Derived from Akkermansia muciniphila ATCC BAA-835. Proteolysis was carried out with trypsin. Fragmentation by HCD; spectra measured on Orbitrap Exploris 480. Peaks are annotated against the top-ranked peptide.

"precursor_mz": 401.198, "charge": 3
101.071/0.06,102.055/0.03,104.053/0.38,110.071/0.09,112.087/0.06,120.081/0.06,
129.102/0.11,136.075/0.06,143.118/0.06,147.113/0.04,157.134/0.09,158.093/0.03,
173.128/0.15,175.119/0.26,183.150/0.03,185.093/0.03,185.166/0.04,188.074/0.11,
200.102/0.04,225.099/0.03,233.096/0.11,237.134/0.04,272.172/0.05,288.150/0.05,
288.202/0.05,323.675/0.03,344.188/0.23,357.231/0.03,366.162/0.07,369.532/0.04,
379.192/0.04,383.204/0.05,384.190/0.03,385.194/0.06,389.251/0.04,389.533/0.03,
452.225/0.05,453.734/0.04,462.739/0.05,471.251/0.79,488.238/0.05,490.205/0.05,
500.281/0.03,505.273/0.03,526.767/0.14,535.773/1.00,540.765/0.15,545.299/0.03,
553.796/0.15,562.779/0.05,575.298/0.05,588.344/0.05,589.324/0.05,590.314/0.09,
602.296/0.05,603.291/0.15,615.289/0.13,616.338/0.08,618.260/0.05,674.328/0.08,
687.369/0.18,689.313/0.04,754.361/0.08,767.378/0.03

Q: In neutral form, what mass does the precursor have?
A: 1200.572 Da [(m/z − 1.00728) × 3].

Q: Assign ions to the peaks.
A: 535.77 -> y8++; 471.25 -> y7++; 104.05 -> imm M; 175.12 -> y1; 526.77 -> y8-H2O++; 615.29 -> y4; 233.10 -> a2; 754.36 -> y5-NH3; 136.08 -> imm Y; 112.09 -> imm R-NH3; 452.23 -> y3; 462.74 -> y7-NH3++; 102.06 -> imm E; 158.09 -> y1-NH3

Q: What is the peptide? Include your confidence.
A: MEGIRYYNR
Estimated confidence: high

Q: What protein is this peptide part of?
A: Phosphatidylserine decarboxylase-related (Amuc_1652, B2UM27), residues 1 to 9.

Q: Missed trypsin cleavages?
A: 1, after R5.

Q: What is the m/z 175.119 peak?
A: The ion observed at m/z 175.119 is y1. It represents the last residue (R), charge 1+.